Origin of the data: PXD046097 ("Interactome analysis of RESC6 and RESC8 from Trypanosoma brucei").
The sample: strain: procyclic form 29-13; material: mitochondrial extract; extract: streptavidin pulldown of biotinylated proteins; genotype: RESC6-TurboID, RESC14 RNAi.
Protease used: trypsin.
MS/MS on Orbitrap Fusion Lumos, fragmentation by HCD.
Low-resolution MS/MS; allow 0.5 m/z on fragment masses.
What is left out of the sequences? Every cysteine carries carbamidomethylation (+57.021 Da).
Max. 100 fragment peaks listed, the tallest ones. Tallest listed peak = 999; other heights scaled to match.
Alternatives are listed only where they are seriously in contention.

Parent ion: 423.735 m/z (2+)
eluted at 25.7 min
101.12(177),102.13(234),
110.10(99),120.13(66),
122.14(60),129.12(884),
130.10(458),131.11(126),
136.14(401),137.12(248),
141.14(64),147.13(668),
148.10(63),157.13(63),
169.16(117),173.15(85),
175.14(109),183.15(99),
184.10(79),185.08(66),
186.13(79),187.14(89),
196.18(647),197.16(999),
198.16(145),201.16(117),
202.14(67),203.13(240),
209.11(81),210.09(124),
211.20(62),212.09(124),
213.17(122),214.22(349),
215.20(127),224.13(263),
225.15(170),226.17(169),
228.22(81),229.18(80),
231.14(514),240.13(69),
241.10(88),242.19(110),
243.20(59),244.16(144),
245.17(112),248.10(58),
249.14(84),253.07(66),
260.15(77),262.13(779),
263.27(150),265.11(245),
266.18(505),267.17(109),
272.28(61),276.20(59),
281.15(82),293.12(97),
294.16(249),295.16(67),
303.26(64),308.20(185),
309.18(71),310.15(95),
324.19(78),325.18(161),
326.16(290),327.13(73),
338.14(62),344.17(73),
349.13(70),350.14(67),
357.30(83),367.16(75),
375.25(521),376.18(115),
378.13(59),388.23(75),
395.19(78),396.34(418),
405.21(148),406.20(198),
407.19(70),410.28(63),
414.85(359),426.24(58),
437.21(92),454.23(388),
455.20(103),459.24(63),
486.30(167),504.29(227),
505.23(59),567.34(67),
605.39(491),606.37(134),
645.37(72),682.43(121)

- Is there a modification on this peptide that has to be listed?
  Modifications to report: none.

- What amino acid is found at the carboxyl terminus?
  Lysine (K).

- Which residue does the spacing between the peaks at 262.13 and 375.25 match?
  The gap amounts to 113.12; the matching residue is leucine or isoleucine (L/I) at residue mass 113.08.

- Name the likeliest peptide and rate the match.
  1) QITEIDK (high, 99%)

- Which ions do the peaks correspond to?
  101.12  a1
129.12  y1-18
147.13  y1
214.22  a2
224.13  b2-18
242.19  b2
262.13  y2
325.18  b3-18
326.16  b3-17
375.25  y3
376.18  y3 iso1
414.85  precursor-18(2+)
454.23  b4-18
486.30  y4-18
504.29  y4
505.23  y4 iso1
567.34  b5-18
605.39  y5
606.37  y5 iso1

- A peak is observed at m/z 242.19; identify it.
  The peak at m/z 242.19 is assigned to b2, which represents the first 2 residues (QI), charge 1+.